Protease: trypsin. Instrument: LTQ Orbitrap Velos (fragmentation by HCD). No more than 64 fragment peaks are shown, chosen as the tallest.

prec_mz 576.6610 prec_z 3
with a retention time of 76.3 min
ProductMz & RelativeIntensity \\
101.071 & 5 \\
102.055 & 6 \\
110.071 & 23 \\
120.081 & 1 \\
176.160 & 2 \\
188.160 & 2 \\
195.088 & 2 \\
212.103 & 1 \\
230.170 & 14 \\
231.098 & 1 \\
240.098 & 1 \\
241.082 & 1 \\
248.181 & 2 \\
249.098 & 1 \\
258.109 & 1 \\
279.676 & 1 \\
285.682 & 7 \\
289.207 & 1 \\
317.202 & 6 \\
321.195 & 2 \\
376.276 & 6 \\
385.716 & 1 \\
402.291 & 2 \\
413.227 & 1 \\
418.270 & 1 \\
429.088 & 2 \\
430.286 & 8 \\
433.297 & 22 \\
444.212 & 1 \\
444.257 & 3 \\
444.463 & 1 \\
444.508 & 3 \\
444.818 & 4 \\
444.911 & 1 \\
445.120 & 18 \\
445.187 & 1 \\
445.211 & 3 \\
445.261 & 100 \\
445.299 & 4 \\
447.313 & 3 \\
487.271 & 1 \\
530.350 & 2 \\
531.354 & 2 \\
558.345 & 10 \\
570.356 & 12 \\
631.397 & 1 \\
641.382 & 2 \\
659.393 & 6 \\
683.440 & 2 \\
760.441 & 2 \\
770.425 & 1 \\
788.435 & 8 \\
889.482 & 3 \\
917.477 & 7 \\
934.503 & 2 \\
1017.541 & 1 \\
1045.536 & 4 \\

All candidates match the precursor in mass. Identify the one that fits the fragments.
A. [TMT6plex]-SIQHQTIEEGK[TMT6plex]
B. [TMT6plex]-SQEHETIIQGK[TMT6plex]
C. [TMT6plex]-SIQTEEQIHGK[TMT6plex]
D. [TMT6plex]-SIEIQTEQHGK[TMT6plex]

C
For the b and y ions, the match counts are 5 for A, 4 for B, 12 for C and 6 for D.

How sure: confident
Peak labels: 101.071 (Q immonium); 102.055 (E immonium); 110.071 (H immonium); 230.170 (cleaved tag); 285.682 (y3++); 289.207 (a1); 317.202 (b1); 376.276 (y1); 402.291 (a2); 430.286 (b2); 433.297 (y2); 530.350 (a3); 558.345 (b3); 570.356 (y3); 631.397 (a4); 641.382 (b4-H2O); 659.393 (b4); 683.440 (y4); 760.441 (a5); 770.425 (b5-H2O); 788.435 (b5); 889.482 (a6); 917.477 (b6); 1017.541 (a7); 1045.536 (b7)